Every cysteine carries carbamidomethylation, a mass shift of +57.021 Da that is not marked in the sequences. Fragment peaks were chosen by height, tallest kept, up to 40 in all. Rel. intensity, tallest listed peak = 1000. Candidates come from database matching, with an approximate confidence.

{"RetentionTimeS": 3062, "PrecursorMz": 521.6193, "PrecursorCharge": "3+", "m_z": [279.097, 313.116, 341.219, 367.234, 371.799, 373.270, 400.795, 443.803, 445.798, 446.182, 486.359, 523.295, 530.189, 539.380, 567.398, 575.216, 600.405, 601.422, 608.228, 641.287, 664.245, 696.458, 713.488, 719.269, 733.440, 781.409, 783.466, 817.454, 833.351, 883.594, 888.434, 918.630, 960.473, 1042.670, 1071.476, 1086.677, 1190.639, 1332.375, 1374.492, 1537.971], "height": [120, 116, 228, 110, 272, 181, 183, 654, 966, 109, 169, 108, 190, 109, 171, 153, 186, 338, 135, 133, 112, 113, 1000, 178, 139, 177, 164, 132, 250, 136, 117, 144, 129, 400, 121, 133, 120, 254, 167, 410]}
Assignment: YDAEGGSGIINIILK
Conf.: 90%
Other possibilities: -
Chemical formula: C70H115N17O23
Explained intensity: 22%
Observed mass: 1561.836 Da
Order not fixed by the main ion series: Y1-D2, A3-S7, G8-I9, I12-K15
Fragment matches:
- 279.097: b2+
- 341.219: internal IIN
- 486.359: y4+
- 600.405: y5+
- 696.458: y6-NH3+
- 713.488: y6+
- 883.594: y8+

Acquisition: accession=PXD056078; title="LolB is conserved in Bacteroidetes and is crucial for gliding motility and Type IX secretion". Origin (species): Flavobacterium johnsoniae. enzyme=trypsin. Mass spectrometer used: timsTOF Pro.